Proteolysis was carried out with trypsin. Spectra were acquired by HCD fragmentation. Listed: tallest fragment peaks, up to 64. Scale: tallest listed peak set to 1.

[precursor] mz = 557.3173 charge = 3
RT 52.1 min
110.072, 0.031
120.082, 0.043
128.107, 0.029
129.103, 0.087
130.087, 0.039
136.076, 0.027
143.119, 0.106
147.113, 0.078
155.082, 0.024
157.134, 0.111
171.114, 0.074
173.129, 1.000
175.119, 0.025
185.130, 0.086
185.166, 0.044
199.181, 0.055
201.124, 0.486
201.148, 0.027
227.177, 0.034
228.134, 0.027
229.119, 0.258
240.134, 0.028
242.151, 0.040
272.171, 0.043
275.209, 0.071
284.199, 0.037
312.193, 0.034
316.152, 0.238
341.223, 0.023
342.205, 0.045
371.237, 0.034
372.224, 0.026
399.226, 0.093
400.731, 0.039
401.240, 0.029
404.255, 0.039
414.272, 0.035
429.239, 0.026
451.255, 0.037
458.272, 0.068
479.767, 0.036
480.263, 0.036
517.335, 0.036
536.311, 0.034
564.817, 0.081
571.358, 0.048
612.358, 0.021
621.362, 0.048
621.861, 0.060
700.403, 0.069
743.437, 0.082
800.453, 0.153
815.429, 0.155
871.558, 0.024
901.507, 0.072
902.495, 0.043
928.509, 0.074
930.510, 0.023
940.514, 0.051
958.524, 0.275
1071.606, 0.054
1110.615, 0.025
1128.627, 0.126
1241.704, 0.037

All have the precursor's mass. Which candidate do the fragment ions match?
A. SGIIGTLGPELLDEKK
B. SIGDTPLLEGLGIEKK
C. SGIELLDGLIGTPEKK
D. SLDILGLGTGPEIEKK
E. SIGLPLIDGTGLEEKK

Best fit: D
Matched b and y ions: 4 for A, 5 for B, 3 for C, 21 for D and 4 for E.

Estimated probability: 0.99
Labelled peaks: 129.103 -> y1-H2O | 130.087 -> y1-NH3 | 143.119 -> LG-CO internal | 147.113 -> y1 | 155.082 -> GP internal | 171.114 -> LG internal | 173.129 -> a2 | 199.181 -> IL-CO internal | 201.124 -> b2 | 227.177 -> IL internal | 228.134 -> GLG internal | 229.119 -> LD internal | 275.209 -> y2 | 284.199 -> ILG internal | 316.152 -> b3 | 341.223 -> LGLG internal | 342.205 -> LDI internal | 372.224 -> y6++ | 399.226 -> DILG internal | 400.731 -> y7++ | 401.240 -> a4 | 404.255 -> y3 | 429.239 -> b4 | 451.255 -> y8++ | 479.767 -> y9++ | 517.335 -> y4 | 536.311 -> y10++ | 564.817 -> y11++ | 612.358 -> y12-H2O++ | 621.362 -> y12++ | 621.861 -> y12++ 13C | 743.437 -> y6 | 800.453 -> y7 | 901.507 -> y8 | 940.514 -> y9-H2O | 958.524 -> y9 | 1071.606 -> y10 | 1110.615 -> y11-H2O | 1128.627 -> y11 | 1241.704 -> y12